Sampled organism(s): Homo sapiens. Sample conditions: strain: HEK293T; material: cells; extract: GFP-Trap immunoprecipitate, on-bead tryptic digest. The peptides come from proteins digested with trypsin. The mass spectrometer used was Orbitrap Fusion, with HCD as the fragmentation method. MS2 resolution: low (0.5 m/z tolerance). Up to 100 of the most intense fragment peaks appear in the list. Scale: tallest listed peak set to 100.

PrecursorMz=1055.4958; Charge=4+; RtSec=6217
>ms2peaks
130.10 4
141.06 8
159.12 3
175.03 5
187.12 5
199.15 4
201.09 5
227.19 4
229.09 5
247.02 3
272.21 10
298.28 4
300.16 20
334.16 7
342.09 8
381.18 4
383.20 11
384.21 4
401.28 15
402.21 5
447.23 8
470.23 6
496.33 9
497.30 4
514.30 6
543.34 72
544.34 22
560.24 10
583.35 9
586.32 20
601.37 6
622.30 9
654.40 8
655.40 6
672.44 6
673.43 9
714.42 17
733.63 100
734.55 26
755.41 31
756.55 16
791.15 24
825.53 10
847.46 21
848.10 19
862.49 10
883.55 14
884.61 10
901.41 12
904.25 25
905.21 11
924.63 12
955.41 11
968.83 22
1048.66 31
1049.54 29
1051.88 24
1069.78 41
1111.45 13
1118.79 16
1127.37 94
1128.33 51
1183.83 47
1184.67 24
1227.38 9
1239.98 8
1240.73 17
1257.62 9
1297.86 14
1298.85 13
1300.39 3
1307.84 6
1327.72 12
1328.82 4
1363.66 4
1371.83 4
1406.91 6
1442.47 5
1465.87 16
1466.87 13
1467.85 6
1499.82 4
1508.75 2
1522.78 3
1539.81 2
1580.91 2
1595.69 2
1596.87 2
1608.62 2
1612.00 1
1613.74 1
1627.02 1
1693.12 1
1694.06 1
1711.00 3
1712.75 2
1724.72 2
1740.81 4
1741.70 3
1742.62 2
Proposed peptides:
1) LWTLSANDM[Oxidation]EDDSMDLIDSDELLDPEDLKKPDPASLR (leaning)
2) LWTLSANDMEDDSM[Oxidation]DLIDSDELLDPEDLKKPDPASLR (doubtful)
The fragments leave the site open.
Protein: Anamorsin (CIAPIN1, Q6FI81) | Protein positions: 197-233
Peaks accounted for, assuming the first: 175.03 (y(1)+) | 543.34 (y(5)+) | 755.41 (y(7)+) | 883.55 (y(8)+) | 1465.87 (y(13)+) | 733.63 (y(13)++) | 1580.91 (y(14)+) | 791.15 (y(14)++) | 847.46 (y(15)++) | 904.25 (y(16)++) | 968.83 (y(17)++) | 1069.78 (y(19)++) | 1127.37 (y(20)++) | 1183.83 (y(21)++) | 1239.98 (y(22)++) | 1297.86 (y(23)++) | 1406.91 (y(25)++) | 300.16 (b(2)+) | 401.28 (b(3)+) | 514.30 (b(4)+) | 601.37 (b(5)+) | 672.44 (b(6)+) | 901.41 (b(8)+) | 1048.66 (b(9)+) | 1740.81 (b(15)+) | 383.20 (b(3)-H2O+) | 496.33 (b(4)-H2O+) | 583.35 (b(5)-H2O+) | 654.40 (b(6)-H2O+) | 1712.75 (a(15)+) | 272.21 (a(2)+ or y(5)++) | 159.12 (immonium W) | 402.21 (b(3)+ M+1) | 497.30 (b(4)-H2O+ M+1) | 544.34 (y(5)+ M+1) | 756.55 (y(7)+ M+1) | 884.61 (y(8)+ M+1) | 1466.87 (y(13)+ M+1) | 1741.70 (b(15)+ M+1)